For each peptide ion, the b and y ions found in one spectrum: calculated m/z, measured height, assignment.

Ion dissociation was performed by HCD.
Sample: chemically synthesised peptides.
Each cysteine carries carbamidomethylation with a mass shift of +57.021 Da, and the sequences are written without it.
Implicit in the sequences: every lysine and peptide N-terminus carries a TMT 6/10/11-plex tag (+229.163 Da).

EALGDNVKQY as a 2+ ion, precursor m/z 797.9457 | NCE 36
359.21: 89 <b(1)>
430.25: 82 <b(2)>
543.33: 41 <b(3)>
600.36: 16 <b(4)>
643.38: 50 <b(8)^2>
667.40: 61 <y(3)>
707.41: 28 <b(9)^2>
715.38: 100 <b(5)>
766.47: 17 <y(4)>
829.43: 71 <b(6)>
880.51: 54 <y(5)>
928.49: 38 <b(7)>
995.54: 9 <y(6)>
1052.56: 45 <y(7)>
1165.64: 18 <y(8)>
1236.68: 27 <y(9)>

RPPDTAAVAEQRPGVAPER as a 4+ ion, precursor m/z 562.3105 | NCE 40
175.12: 54 <y(1)>
193.64: 2 <b(1)^2>
290.69: 3 <b(3)^2>
348.21: 100 <b(4)^2>
363.20: 7 <y(7)^2>
386.27: 8 <b(1)>
398.73: 7 <b(5)^2>
401.21: 13 <y(3)>
434.25: 10 <b(6)^2>
441.25: 2 <y(8)^2>
469.77: 40 <b(7)^2>
472.25: 13 <y(4)>
505.28: 49 <y(9)^2>
507.95: 9 <b(12)^3>
519.30: 40 <b(8)^2>
540.30: 2 <b(13)^3>
554.82: 34 <b(9)^2>
559.31: 6 <b(14)^3>
569.80: 8 <y(10)^2>
571.32: 5 <y(5)>
592.33: 12 <b(15)^3>
605.32: 30 <y(11)^2>
616.01: 14 <b(16)^3>
619.34: 29 <b(10)^2>
620.99: 3 <y(18)^3>
628.34: 16 <y(6)>
648.36: 2 <b(17)^3>
654.85: 16 <y(12)^2>
683.37: 6 <b(11)^2>
690.37: 25 <y(13)^2>
691.37: 15 <b(18)^3>
695.40: 6 <b(4)>
725.39: 77 <y(7)>
725.89: 13 <y(14)^2>
761.42: 5 <b(12)^2>
776.42: 39 <y(15)^2>
796.45: 2 <b(5)>
833.93: 4 <y(16)^2>
838.46: 2 <b(14)^2>
867.49: 2 <b(6)>
881.50: 1 <y(8)>
882.46: 2 <y(17)^2>
887.99: 3 <b(15)^2>
923.51: 6 <b(16)^2>
930.98: 7 <y(18)^2>
938.53: 12 <b(7)>
1037.59: 3 <b(8)>
1108.63: 4 <b(9)>
1209.63: 1 <y(11)>
1237.67: 3 <b(10)>

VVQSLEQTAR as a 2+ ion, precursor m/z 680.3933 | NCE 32
175.12: 60 <y(1)>
246.16: 10 <y(2)>
329.24: 100 <b(1)>
347.20: 7 <y(3)>
428.31: 47 <b(2)>
475.26: 45 <y(4)>
556.37: 33 <b(3)>
604.30: 8 <y(5)>
643.40: 36 <b(4)>
717.39: 12 <y(6)>
756.48: 34 <b(5)>
804.42: 29 <y(7)>
885.52: 51 <b(6)>
932.48: 40 <y(8)>
1013.58: 19 <b(7)>
1031.55: 90 <y(9)>
1114.63: 11 <b(8)>
1185.67: 13 <b(9)>

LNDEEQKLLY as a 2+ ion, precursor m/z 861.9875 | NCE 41
182.08: 3 <y(1)>
295.17: 1 <y(2)>
343.25: 44 <b(1)>
447.29: 4 <y(5)^2>
457.30: 25 <b(2)>
572.32: 100 <b(3)>
658.37: 53 <b(7)^2>
701.37: 32 <b(4)>
714.91: 18 <b(8)^2>
765.51: 14 <y(4)>
771.45: 5 <b(9)^2>
830.41: 34 <b(5)>
893.57: 9 <y(5)>
958.47: 32 <b(6)>
1022.61: 5 <y(6)>
1151.65: 7 <y(7)>
1266.68: 2 <y(8)>
1380.72: 4 <y(9)>

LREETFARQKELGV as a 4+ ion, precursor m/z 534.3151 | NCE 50
118.09: 71 <y(1)>
175.11: 63 <y(2)>
250.18: 82 <b(2)^2>
314.70: 28 <b(3)^2>
343.25: 100 <b(1)>
379.22: 76 <b(4)^2>
411.57: 9 <b(8)^3>
426.26: 7 <y(9)^3>
429.75: 53 <b(5)^2>
459.94: 5 <y(10)^3>
499.36: 9 <b(2)>
503.28: 83 <b(6)^2>
538.80: 64 <b(7)^2>
565.35: 12 <y(8)^2>
573.34: 12 <b(10)^3>
616.36: 9 <b(11)^3>
616.85: 37 <b(8)^2>
628.40: 8 <b(3)>
638.88: 16 <y(9)^2>
680.88: 39 <b(9)^2>
689.41: 18 <y(10)^2>
757.44: 11 <b(4)>
774.49: 7 <y(5)>
818.45: 8 <y(12)^2>
858.49: 14 <b(5)>
1005.56: 11 <b(6)>
1076.59: 16 <b(7)>
1360.75: 10 <b(9)>

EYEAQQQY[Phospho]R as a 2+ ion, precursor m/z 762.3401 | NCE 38
175.12: 17 <y(1)>
359.21: 21 <b(1)>
418.15: 3 <y(2)>
522.28: 8 <b(2)>
546.21: 3 <y(3)>
651.32: 20 <b(3)>
722.36: 100 <b(4)>
850.41: 15 <b(5)>
873.36: 10 <y(6)>
978.47: 7 <b(6)>
1002.40: 2 <y(7)>
1106.53: 3 <b(7)>
1165.47: 8 <y(8)>

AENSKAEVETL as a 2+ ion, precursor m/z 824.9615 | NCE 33
132.10: 2 <y(1)>
233.15: 5 <y(2)>
301.21: 11 <b(1)>
430.25: 14 <b(2)>
494.80: 13 <b(5)^2>
530.31: 13 <b(6)^2>
544.29: 7 <b(3)>
594.83: 73 <b(7)^2>
631.32: 3 <b(4)>
644.37: 48 <b(8)^2>
708.89: 100 <b(9)^2>
759.41: 44 <b(10)^2>
1018.60: 2 <y(7)>
1059.62: 2 <b(6)>
1105.63: 3 <y(8)>
1188.66: 4 <b(7)>
1219.67: 4 <y(9)>
1287.73: 2 <b(8)>
1348.72: 4 <y(10)>
1416.77: 1 <b(9)>

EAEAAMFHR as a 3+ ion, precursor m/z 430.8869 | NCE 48
156.59: 5 <y(2)^2>
175.12: 69 <y(1)>
230.13: 2 <y(3)^2>
312.18: 23 <y(2)>
359.21: 94 <b(1)>
430.25: 76 <b(2)>
459.25: 25 <y(3)>
559.29: 100 <b(3)>
590.29: 9 <y(4)>
630.33: 27 <b(4)>
661.32: 3 <y(5)>
701.37: 5 <b(5)>
732.36: 1 <y(6)>

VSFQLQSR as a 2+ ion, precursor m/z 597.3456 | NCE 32
175.12: 41 <y(1)>
262.15: 7 <y(2)>
329.24: 50 <b(1)>
390.21: 7 <y(3)>
416.27: 19 <b(2)>
503.29: 9 <y(4)>
563.34: 26 <b(3)>
631.35: 11 <y(5)>
691.40: 80 <b(4)>
778.42: 16 <y(6)>
804.48: 54 <b(5)>
865.45: 100 <y(7)>
932.54: 33 <b(6)>
1019.57: 22 <b(7)>